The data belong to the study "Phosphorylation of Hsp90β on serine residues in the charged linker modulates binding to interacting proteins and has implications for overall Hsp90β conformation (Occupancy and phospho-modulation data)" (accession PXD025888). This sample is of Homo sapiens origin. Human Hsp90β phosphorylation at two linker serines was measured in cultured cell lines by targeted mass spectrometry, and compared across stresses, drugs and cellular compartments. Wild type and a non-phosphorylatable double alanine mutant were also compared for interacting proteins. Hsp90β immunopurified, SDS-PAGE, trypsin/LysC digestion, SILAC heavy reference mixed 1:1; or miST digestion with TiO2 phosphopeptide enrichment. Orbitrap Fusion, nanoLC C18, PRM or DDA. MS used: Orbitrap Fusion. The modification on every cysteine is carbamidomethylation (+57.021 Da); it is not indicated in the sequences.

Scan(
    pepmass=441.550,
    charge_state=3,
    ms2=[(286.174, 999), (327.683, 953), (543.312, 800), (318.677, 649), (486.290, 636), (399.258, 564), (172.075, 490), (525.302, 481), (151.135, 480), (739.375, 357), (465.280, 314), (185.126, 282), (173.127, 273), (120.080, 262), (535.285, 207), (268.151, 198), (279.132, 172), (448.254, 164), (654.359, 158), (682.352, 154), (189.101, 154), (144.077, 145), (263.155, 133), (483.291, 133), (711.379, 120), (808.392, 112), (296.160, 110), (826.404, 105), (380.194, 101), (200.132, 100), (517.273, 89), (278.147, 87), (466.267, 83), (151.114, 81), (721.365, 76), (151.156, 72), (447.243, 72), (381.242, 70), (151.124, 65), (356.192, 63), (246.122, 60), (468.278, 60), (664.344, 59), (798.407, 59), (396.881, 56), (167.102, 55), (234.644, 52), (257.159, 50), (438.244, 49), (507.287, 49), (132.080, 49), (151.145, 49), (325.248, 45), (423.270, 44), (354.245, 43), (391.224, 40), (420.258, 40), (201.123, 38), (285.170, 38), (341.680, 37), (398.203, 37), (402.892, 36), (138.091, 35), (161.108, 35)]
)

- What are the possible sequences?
  ER[Label:13C(6)15N(4)]LGS[Phospho]FGSITR[Label:13C(6)15N(4)] (99%)

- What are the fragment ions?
  286.17 [y2] | 543.31 [y5] | 486.29 [y4] | 399.26 [y3] | 525.30 [y5-H2O] | 739.38 [b7-H3PO4] | 185.13 [y1] | 173.13 [int SI-CO] | 120.08 [immonium F] | 535.29 [b5-H3PO4] | 268.15 [b5-H3PO4++] | 279.13 [b2-NH3] | 448.25 [b4-H2O] | 682.35 [b6-H3PO4] | 263.16 [y5-H2O++] | 296.16 [b2] | 826.40 [b8-H3PO4] | 200.13 [y3++] | 278.15 [b2-H2O] | 466.27 [b4] | 381.24 [a3] | 468.28 [y4-H2O] | 234.64 [y4-H2O++] | 201.12 [int SI] | 341.68 [b6-H3PO4++]